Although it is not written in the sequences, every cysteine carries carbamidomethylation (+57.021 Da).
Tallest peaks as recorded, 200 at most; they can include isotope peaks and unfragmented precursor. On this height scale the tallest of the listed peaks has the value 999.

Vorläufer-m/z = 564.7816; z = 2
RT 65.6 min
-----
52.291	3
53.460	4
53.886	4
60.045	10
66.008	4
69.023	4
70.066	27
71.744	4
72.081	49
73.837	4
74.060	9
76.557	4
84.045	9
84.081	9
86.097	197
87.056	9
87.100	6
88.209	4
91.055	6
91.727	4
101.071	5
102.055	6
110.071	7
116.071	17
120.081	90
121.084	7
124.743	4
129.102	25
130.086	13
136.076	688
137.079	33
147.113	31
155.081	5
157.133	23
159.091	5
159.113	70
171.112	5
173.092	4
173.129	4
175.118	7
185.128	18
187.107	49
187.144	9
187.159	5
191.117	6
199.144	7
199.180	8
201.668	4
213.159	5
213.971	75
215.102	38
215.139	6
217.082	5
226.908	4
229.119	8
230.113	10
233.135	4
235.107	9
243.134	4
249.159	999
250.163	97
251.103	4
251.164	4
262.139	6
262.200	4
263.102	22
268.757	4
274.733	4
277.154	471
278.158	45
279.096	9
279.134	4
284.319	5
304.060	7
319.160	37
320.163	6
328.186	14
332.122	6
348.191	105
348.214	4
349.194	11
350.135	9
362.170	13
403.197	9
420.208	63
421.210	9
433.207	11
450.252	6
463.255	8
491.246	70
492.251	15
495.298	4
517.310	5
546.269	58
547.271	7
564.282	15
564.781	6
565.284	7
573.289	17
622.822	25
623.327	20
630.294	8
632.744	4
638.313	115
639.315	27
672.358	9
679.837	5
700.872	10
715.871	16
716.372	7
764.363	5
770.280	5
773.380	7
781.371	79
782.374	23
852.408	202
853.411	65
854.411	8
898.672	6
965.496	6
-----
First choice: YLAE(me)FATGDK (prob. 90%)
Formula: C52H77N11O17; Precursor error: -1.1 ppm; Cleavages seen: 9 of 9; From protein: Protein BMH2 (CNAG_05235, J9VS17); Protein positions: 131-140; Species: Cryptococcus neoformans; Residues the ladder does not order: none
Peak labels:
249.159 a2
136.076 immonium Y
277.154 b2
852.408 y8
86.097 immonium L/I
638.313 b5
348.191 b3
250.163 a2 isotope
120.081 immonium F
781.371 y7
491.246 b4
853.411 y8 isotope
420.208 y4
187.107 internal AE(me)-CO
278.158 b2 isotope
215.102 internal AE(me)
319.160 y3
137.079 immonium Y isotope
147.113 y1
639.315 b5 isotope
129.102 y1-H2O
157.133 internal LA-CO
782.374 y7 isotope
185.128 internal LA
492.251 b4 isotope
328.186 internal LAE(me)
362.170 internal AE(me)F
130.086 y1-NH3
349.194 b3 isotope
433.207 internal AE(me)FA
230.113 internal ATG
74.060 immonium T
84.081 immonium K-NH3
421.210 y4 isotope
854.411 y8 2nd isotope
463.255 a4
121.084 immonium F isotope
565.284 parent++ isotope
87.100 immonium L/I isotope
262.139 y2
965.496 y9
564.781 parent++
320.163 y3 isotope
155.081 internal AT-H2O
251.164 a2 2nd isotope
173.092 internal AT

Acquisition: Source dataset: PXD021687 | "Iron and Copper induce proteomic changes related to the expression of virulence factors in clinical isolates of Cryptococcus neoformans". Sampled organism(s): Cryptococcus neoformans VNI. The sample: strain: clinical isolate 2807 (VNI); material: cytoplasmic protein extract of yeast cells; medium: minimal medium. Digested with trypsin. The data come from Q Exactive HF.